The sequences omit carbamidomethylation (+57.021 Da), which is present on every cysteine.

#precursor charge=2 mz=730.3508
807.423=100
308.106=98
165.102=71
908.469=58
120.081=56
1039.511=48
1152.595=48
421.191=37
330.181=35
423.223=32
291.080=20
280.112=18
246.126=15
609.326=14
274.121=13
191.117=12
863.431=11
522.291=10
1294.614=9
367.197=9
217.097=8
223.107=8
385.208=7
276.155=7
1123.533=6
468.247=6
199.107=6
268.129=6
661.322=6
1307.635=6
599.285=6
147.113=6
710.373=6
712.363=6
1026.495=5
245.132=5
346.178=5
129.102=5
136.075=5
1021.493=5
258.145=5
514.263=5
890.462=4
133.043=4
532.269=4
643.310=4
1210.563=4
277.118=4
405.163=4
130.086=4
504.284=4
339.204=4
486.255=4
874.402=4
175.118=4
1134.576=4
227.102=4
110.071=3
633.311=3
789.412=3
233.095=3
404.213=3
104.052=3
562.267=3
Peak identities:
| m/z | ion |
|---|---|
| 147.113 | y1 +K |
| 276.155 | y2 +E |
| 423.223 | y3 +F |
| 522.291 | y4 +V |
| 609.326 | y5 +S |
| 710.373 | y6 +T |
| 807.423 | y7 +P |
| 404.213 | y7 2+ |
| 908.469 | y8 +T |
| 1039.511 | y9 +M |
| 1152.595 | y10 +L |
| 308.106 | b2 +FC |
| 421.191 | b3 +L |
| 129.102 | y1-H2O |
| 130.086 | y1-NH3 |
| 258.145 | y2-H2O |
| 504.284 | y4-H2O |
| 789.412 | y7-H2O |
| 890.462 | y8-H2O |
| 1021.493 | y9-H2O |
| 1134.576 | y10-H2O |
| 1294.614 | y11-H2O |
| 280.112 | a2 |
| 199.107 | internal TP |
| 233.095 | internal MT |
| 245.132 | internal LM |
| 246.126 | internal CL-CO |
| 274.121 | internal CL |
| 277.118 | internal FE |
| 346.178 | internal LMT |
| 385.208 | internal PTSV |
| 405.163 | internal CLM |
| 661.322 | internal PTSVFE |
| 104.052 | immonium M |
| 120.081 | immonium F |
| 133.043 | immonium C(cam) |
Candidates:
- FCLMTPTSVFEK [99%]
Modifications: only the fixed ones
Theoretical neutral mass: 1458.6887 Da
Precursor error: -1.1 ppm
Explained intensity: 71%
Bonds covered: 10 of 11
Observed mass: 1458.687 Da
Stretches of unproven order: F1-C2

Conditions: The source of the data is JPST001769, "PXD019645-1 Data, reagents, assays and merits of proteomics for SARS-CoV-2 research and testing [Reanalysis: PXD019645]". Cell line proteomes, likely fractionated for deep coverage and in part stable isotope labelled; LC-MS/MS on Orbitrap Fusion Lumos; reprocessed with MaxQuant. Digestion: trypsin. Mass spectrometer: Orbitrap Fusion Lumos.